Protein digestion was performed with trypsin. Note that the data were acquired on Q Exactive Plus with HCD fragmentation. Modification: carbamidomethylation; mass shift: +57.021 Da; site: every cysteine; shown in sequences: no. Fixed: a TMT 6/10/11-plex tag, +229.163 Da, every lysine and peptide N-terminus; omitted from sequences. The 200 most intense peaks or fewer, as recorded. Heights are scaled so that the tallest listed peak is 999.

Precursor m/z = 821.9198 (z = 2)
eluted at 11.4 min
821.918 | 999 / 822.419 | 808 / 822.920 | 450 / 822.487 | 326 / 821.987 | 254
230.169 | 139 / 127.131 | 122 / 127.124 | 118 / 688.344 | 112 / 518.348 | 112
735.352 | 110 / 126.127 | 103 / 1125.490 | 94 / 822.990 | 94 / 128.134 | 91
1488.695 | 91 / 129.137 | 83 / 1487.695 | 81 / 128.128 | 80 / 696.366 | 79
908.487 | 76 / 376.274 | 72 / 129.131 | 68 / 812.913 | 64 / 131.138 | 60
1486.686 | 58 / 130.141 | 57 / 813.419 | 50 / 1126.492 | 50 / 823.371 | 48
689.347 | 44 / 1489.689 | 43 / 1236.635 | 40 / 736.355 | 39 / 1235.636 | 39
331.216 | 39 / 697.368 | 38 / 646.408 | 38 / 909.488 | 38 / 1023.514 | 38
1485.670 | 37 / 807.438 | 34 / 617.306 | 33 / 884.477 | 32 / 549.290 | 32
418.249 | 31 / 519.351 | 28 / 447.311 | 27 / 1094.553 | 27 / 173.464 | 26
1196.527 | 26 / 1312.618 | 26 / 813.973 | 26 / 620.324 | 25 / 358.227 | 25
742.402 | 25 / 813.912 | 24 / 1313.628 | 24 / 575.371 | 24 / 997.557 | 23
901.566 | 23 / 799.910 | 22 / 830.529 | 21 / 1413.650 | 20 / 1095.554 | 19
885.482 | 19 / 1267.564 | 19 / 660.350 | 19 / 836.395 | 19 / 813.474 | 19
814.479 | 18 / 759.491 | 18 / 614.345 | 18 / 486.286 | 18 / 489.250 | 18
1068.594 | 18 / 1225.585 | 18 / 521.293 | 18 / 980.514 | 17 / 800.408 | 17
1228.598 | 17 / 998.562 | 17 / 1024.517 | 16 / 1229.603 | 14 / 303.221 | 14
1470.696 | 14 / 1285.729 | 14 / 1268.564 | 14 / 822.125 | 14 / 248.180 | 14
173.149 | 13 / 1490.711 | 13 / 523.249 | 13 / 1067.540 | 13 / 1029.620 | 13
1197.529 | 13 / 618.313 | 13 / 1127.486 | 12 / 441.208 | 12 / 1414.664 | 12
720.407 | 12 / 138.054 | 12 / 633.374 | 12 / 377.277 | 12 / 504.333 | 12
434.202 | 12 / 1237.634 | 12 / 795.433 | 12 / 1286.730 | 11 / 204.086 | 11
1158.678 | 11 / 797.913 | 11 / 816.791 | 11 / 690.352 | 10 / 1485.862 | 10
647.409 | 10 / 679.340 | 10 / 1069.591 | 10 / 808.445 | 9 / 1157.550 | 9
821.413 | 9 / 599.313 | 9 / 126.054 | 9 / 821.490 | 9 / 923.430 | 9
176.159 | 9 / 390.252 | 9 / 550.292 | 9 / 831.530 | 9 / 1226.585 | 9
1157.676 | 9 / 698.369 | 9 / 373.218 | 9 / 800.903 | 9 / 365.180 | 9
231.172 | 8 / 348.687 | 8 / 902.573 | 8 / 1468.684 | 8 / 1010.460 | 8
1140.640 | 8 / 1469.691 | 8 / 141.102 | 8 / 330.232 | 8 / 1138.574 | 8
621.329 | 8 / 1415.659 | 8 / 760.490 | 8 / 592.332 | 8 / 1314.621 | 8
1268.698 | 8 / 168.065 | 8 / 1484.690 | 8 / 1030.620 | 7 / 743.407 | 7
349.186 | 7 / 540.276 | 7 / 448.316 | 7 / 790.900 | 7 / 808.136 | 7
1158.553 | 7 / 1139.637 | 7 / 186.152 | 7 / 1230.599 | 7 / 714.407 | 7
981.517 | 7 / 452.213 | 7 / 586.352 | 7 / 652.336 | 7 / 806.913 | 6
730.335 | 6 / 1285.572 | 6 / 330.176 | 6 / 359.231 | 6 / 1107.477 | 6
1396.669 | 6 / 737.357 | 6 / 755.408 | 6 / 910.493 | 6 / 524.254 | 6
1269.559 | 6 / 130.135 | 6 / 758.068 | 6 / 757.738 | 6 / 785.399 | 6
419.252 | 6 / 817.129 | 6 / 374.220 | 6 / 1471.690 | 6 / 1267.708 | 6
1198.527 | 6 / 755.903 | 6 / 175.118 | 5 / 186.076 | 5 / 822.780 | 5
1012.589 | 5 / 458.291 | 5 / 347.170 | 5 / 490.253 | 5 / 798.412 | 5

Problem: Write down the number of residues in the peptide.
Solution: Residues: 12.

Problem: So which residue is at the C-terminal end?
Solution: K, that is, lysine.

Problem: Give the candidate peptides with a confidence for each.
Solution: TSMADTSSDAAK, 99%

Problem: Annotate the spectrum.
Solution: precursor^2+ (821.918); precursor^2+ M+1 (822.419); precursor^2+ M+2 (822.920); whole tag (230.169); reporter (127.131); reporter (127.124); y3 (518.348); b5 (735.352); reporter (126.127); b9 (1125.490); reporter (128.134); reporter (129.137); reporter (128.128); y7 (908.487); y1 (376.274); reporter (129.131); precursor-H2O^2+ (812.913); reporter (131.138); reporter (130.141); precursor-H2O^2+ M+1 (813.419); b9 M+1 (1126.492); b5 M+1 (736.355); b1 (331.216); y7 M+1 (909.488); y8 (1023.514); y6 (807.438); b3 (549.290); b2 (418.249); y3 M+1 (519.351); y2 (447.311); y9 (1094.553); b10 (1196.527); y11 (1312.618); b4 (620.324); y11 M+1 (1313.628); y9 M+1 (1095.554); b11 (1267.564); b6 (836.395); y10 (1225.585); a3 (521.293); y8 M+1 (1024.517); a1 (303.221); b11 M+1 (1268.564); b10 M+1 (1197.529); b9 M+2 (1127.486); y5 (720.407); y4 (633.374); y1 M+1 (377.277); y6 M+1 (808.445); b7 (923.430); a2 (390.252); b3 M+1 (550.292); y10 M+1 (1226.585); whole tag M+1 (231.172); b8 (1010.460); b4 M+1 (621.329); a4 (592.332); y11 M+2 (1314.621); y2 M+1 (448.316); b9-H2O (1107.477); b5 M+2 (737.357); y7 M+2 (910.493); b11 M+2 (1269.559); reporter (130.135); b2 M+1 (419.252); b10 M+2 (1198.527)

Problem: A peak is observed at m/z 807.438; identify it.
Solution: m/z 807.438: y6, the last 6 residues (SSDAAK), charge 1+.

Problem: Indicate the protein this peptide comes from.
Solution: ABC transporter domain-containing protein (CTHT_0041040, G0SA53, Chaetomium thermophilum), residues 303 to 314.

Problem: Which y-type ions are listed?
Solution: y1, y2, y3, y4, y5, y6, y7, y8, y9, y10 and y11.

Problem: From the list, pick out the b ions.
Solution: b1, b2, b3, b4, b5, b6, b7, b8, b9, b10 and b11.